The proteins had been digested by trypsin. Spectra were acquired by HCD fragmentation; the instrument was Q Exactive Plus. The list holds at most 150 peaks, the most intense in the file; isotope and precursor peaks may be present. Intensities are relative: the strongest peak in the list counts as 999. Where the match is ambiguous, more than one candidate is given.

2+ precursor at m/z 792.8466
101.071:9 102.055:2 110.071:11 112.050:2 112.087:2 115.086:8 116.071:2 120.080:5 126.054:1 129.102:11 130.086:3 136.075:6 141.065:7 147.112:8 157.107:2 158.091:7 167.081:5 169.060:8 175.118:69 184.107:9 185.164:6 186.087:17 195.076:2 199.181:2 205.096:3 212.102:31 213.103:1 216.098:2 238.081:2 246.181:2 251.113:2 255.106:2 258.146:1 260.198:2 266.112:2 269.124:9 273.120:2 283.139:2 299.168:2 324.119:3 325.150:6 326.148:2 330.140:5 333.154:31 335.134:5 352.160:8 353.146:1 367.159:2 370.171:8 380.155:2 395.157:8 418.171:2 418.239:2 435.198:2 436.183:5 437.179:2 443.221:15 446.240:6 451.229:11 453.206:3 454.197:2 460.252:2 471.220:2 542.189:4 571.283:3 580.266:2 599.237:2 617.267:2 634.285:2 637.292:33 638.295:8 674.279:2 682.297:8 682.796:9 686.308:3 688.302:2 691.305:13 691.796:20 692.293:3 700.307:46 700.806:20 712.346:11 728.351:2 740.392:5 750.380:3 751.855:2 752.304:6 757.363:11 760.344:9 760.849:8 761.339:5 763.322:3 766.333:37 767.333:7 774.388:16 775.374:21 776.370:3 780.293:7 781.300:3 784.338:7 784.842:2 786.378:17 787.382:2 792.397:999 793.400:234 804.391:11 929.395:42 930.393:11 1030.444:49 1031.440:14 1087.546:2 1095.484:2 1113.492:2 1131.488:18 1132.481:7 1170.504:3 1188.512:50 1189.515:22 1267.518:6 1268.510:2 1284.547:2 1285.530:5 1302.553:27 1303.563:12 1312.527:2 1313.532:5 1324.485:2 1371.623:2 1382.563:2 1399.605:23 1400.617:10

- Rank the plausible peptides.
  ANPNGTTYEGEFER [0.99]

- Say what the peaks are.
    102.055 imm(E)
  112.087 imm(R-NH3)
  120.080 imm(F)
  136.075 imm(Y)
  157.107 y1-H2O
  158.091 a2
  169.060 b2-NH3
  175.118 y1
  184.107 int(NP-CO)
  186.087 b2
  212.102 int(NP)
  213.103 int(NP) isotope
  255.106 int(NGT-H2O)
  266.112 b3-NH3
  269.124 int(PNG)
  273.120 int(NGT)
  283.139 b3
  370.171 int(PNGT)
  380.155 b4-NH3
  437.179 b5-NH3
  451.229 y3
  471.220 int(PNGTT)
  580.266 y4
  634.285 int(PNGTTY)
  637.292 y5
  638.295 y5 isotope
  691.305 y12-H2O²⁺
  691.796 y12-NH3²⁺
  692.293 y12-NH3²⁺ isotope
  700.307 y12²⁺
  700.806 y12²⁺ isotope
  766.333 y6
  767.333 y6 isotope
  784.338 prec-NH3²⁺
  784.842 prec-NH3²⁺ isotope
  929.395 y7
  930.393 y7 isotope
  1030.444 y8
  1031.440 y8 isotope
  1131.488 y9
  1170.504 y10-H2O
  1188.512 y10
  1189.515 y10 isotope
  1284.547 y11-H2O
  1285.530 y11-NH3
  1302.553 y11
  1303.563 y11 isotope
  1399.605 y12
  1400.617 y12 isotope

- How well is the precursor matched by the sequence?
  Since the calculated m/z is 792.8499, the error works out to -4.1 ppm.